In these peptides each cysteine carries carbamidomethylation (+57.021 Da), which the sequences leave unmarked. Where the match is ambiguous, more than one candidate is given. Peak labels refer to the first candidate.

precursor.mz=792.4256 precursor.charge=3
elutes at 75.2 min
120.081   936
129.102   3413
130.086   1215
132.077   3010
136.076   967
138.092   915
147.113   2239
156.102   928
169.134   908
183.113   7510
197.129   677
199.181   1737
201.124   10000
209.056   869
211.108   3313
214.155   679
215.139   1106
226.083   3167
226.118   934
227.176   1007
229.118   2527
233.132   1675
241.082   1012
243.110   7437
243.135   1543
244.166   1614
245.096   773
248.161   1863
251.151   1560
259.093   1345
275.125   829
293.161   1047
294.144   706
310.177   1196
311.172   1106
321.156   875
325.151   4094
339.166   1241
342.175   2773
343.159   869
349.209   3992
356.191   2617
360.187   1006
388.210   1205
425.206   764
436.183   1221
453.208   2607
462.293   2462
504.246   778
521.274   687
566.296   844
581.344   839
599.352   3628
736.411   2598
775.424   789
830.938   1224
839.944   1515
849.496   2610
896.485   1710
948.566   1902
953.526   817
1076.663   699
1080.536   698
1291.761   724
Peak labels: [(129.102, "y1-H2O"), (130.086, "y1-NH3"), (147.113, "y1"), (197.129, "LT-H2O internal"), (199.181, "LI-CO internal"), (201.124, "a2"), (211.108, "b2-H2O"), (215.139, "LT internal"), (227.176, "LI internal"), (229.118, "b2"), (241.082, "EE-H2O internal"), (243.110, "NQ internal"), (243.135, "IE internal"), (248.161, "y2"), (251.151, "LH internal"), (259.093, "EE internal"), (275.125, "HH internal"), (325.151, "b3-H2O"), (343.159, "b3"), (349.209, "y3"), (356.191, "NQL internal"), (388.210, "LHH internal"), (453.208, "b4-H2O"), (462.293, "y4"), (566.296, "b5-H2O"), (581.344, "y5-H2O"), (599.352, "y5"), (736.411, "y6"), (775.424, "y13(2+)"), (830.938, "y14-H2O(2+)"), (839.944, "y14(2+)"), (849.496, "y7"), (896.485, "y15(2+)"), (948.566, "y8"), (1076.663, "y9"), (1291.761, "y11")]
Proposed peptide: EVNQLIEEETNKVLHHLTTK
Match confidence: very strong
Formula: C103H171N29O35
Share of listed intensity explained: 67%
Protein: Cytoplasmic filament protein A (cfpA, Q73PF7)
Residues: 37-56
Observed mass: 2374.255 Da
Residues the ladder does not order: E1-V2, Q4-L5, T10-N11

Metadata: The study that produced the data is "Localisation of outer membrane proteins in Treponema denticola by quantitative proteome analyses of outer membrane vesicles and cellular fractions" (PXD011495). Organism: Treponema denticola ATCC 35405. The sample: strain: ATCC 35405. Digested with trypsin. Acquisition: HCD on Q Exactive.